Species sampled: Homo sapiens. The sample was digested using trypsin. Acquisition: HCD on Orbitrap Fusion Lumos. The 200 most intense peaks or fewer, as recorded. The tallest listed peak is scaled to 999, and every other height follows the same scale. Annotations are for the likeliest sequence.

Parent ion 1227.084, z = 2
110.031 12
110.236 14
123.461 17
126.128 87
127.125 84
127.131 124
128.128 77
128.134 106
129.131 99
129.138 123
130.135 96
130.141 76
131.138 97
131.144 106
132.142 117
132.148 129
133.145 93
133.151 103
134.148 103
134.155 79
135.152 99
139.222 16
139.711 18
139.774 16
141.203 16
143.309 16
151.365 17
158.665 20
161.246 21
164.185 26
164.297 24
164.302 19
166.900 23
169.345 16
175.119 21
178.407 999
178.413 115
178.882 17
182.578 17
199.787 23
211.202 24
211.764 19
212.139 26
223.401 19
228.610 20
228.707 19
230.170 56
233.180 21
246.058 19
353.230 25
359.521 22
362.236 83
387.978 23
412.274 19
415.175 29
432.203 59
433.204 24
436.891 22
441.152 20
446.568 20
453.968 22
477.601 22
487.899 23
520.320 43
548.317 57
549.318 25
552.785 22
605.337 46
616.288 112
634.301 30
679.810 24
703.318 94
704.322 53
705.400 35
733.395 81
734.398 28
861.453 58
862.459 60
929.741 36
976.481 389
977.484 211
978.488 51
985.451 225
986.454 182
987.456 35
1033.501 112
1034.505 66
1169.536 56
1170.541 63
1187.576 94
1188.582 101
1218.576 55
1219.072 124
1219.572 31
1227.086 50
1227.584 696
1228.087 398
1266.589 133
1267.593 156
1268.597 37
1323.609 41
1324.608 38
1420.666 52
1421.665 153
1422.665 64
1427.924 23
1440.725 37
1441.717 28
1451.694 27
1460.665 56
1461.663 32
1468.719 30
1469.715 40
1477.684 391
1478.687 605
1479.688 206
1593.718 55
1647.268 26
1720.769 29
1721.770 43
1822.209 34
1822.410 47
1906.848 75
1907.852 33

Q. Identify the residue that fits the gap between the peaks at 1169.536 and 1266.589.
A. The residue matching the gap of 97.053 is proline (P), residue mass 97.053.

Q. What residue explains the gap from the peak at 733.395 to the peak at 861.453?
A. gap=128.058; residue=glutamine (Q); residue mass=128.059

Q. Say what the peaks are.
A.
y1: 175.119
y3: 432.203
y5: 616.288
y6: 703.318
y9: 985.451
y11: 1169.536
y12: 1266.589
y13: 1323.609
y14: 1420.666
y15: 1477.684
y17: 1720.769
b1: 362.236
b2: 548.317
b3: 605.337
b4: 733.395
b5: 861.453
b6: 976.481
b7: 1033.501
b9: 1187.576
b12: 1468.719
y3-17: 415.175
y15-17: 1460.665
b9-17: 1170.541
b10-17: 1267.593
b12-17: 1451.694
a2: 520.320
a4: 705.400
a12: 1440.725
prec-17^2: 1218.576
prec^2: 1227.086
reporter: 126.128
reporter: 127.125
reporter: 127.131
reporter: 128.128
reporter: 128.134
reporter: 129.131
reporter: 129.138
reporter: 130.135
reporter: 130.141
reporter: 131.138
reporter: 131.144
reporter: 132.142
reporter: 132.148
reporter: 133.145
reporter: 133.151
reporter: 134.148
reporter: 134.155
reporter: 135.152
y3+i: 433.204
b2+i: 549.318
y6+i: 704.322
b4+i: 734.398
b5+i: 862.459
b6+i: 977.484
b6+2i: 978.488
y9+i: 986.454
y9+2i: 987.456
b7+i: 1034.505
b9+i: 1188.582
prec-17^2+i: 1219.072
prec-17^2+2i: 1219.572
b10-17+i: 1268.597
y13+i: 1324.608
a12+i: 1441.717
y15-17+i: 1461.663
b12+i: 1469.715
y15+i: 1478.687
y15+2i: 1479.688
y17+i: 1721.770

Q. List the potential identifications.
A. (tmtpro)-GWGQQDGPGPPSPGQSPSPC(cam)R (confidence 0.99)

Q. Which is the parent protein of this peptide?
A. Capping protein, Arp2/3 and myosin-I linker protein 2 (CARMIL2, Q6F5E8), residues 1304 to 1324.

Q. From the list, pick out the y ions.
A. y1, y3, y5, y6, y9, y11, y12, y13, y14, y15 and y17.